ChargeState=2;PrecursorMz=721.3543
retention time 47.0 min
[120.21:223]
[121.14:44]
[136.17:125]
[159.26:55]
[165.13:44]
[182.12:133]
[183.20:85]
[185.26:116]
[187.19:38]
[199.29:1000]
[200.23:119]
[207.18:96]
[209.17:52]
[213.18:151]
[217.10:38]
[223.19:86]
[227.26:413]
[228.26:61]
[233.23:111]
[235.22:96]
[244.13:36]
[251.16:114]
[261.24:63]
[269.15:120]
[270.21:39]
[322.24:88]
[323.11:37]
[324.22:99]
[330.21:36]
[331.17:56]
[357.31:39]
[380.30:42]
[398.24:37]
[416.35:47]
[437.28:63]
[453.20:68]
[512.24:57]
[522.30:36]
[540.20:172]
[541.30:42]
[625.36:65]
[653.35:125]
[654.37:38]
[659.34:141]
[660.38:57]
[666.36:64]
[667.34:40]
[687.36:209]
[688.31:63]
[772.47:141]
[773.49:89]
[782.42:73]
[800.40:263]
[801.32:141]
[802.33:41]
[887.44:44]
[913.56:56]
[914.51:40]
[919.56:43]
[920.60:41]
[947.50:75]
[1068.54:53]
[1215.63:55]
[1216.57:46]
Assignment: ILFSEDAHLFSY (secure, 99%)
Mods: none
Elemental formula: C69H96N14O20
Theoretical neutral mass: 1440.6925 Da
Mass error: +1.1 ppm
Neutral mass: 1440.694 Da
Identified fragments:
imm F 120.21
imm Y 136.17
y1 182.12
a2 199.29
b2-H2O 209.17
b2 227.26
y2-H2O 251.16
y2 269.15
y3-H2O 398.24
y3 416.35
y5 666.36
b6-H2O 687.36
b6-H2O isotope 688.31
b8 913.56
b8 isotope 914.51
y9 1068.54
y10 1215.63
y10 isotope 1216.57

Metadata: The biological material was derived from Apis mellifera. Digested with trypsin. Fragmentation by HCD; spectra measured on Orbitrap Exploris 240. Fragment masses are of low resolution, good to about 0.5 m/z.